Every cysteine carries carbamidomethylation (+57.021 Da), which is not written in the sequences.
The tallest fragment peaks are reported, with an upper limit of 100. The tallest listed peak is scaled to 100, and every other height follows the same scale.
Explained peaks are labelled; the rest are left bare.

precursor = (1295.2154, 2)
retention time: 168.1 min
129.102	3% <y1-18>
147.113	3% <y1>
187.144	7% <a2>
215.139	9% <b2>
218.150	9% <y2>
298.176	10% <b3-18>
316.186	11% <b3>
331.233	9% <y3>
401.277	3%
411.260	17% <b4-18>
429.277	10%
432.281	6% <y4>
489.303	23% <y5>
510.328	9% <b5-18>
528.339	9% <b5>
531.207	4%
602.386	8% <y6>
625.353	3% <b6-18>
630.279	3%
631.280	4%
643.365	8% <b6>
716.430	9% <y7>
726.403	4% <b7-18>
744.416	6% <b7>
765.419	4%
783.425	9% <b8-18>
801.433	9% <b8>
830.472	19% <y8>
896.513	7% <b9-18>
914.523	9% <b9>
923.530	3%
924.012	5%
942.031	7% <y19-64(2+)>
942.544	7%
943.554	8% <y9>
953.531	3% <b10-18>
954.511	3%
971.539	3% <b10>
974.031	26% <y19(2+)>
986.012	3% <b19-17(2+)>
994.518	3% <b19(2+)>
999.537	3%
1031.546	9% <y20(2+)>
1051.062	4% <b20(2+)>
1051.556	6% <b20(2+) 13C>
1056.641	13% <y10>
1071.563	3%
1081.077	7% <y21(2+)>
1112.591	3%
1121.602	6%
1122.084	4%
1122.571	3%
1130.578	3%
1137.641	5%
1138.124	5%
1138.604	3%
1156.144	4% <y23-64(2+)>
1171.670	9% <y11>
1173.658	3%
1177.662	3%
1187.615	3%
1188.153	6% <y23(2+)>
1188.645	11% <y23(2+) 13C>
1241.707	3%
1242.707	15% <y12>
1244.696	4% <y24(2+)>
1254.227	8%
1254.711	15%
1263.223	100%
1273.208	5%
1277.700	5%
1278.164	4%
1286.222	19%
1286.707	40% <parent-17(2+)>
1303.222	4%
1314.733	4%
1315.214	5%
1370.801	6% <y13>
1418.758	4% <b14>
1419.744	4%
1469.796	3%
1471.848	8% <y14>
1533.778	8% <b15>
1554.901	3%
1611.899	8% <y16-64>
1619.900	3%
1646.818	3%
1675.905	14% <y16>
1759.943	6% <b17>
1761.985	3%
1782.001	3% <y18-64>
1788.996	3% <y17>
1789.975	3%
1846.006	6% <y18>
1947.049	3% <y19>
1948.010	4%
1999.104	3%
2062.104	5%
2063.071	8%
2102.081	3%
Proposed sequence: TLTLVDTGIGM[Oxidation]TKADLINNLGTIAK
Match confidence: about even
Lower-ranked matches: TLTIVDTGIGM[Oxidation]TKADLINNLGTIAK (about even)
The sequence fits with Ile and with Leu.
Observed mass: 2588.416 Da

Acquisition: Species sampled: Homo sapiens. The sample: material: FFPE prostate tissue; extract: whole cell protein extract; method: super-SILAC spike-in, SAX fractionation, Q Exactive. For digestion, trypsin was used. Fragmentation type: HCD.